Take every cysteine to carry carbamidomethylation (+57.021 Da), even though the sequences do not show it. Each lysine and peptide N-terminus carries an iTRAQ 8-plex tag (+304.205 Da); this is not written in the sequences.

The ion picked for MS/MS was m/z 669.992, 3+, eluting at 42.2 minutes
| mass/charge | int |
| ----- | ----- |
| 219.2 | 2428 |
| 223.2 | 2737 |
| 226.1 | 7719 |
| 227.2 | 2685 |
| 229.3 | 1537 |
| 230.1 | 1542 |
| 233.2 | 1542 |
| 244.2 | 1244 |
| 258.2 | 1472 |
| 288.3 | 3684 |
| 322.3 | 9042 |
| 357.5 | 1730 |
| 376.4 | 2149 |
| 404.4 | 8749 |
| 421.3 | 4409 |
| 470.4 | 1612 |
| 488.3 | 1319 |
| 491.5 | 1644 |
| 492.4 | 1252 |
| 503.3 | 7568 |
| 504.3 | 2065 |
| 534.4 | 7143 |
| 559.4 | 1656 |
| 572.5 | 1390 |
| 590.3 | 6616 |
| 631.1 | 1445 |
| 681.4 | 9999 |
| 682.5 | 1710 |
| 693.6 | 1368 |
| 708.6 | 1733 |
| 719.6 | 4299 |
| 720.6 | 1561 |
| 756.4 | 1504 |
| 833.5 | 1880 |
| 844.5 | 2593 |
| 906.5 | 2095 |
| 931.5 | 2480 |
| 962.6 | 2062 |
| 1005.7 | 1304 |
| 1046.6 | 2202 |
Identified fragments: 322.3 (y2) | 376.4 (a1) | 404.4 (b1) | 421.3 (y3) | 491.5 (b2) | 534.4 (y4) | 572.5 (b3-H2O) | 681.4 (y5) | 682.5 (y5 M+1) | 719.6 (b4) | 720.6 (b4 M+1) | 833.5 (b5) | 844.5 (y6) | 931.5 (y7) | 962.6 (b6) | 1046.6 (y8)
Suggested sequence: VSVENEDSYM(ox)LVM(ox)R (99%)
Mods: oxidation on M10 and oxidation on M13
Formula: C77[13C]7H138N21[15N]O30S2
Theoretical neutral mass: 2006.9596 Da
Bonds covered: 11 of 13
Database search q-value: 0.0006
Order not fixed by the main ion series: V3-E4, M13-R14

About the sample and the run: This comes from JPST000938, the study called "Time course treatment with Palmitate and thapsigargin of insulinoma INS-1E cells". Sample: Rattus rattus. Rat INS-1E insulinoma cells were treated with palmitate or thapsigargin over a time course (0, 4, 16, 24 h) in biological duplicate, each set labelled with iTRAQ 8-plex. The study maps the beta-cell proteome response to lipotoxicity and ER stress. Sample conditions: material: INS-1E insulinoma cells; strain: INS-1E. The digesting enzyme was trypsin. Instrument and fragmentation method: LTQ Orbitrap Velos, CID. MS2 resolution: low (0.5 m/z tolerance).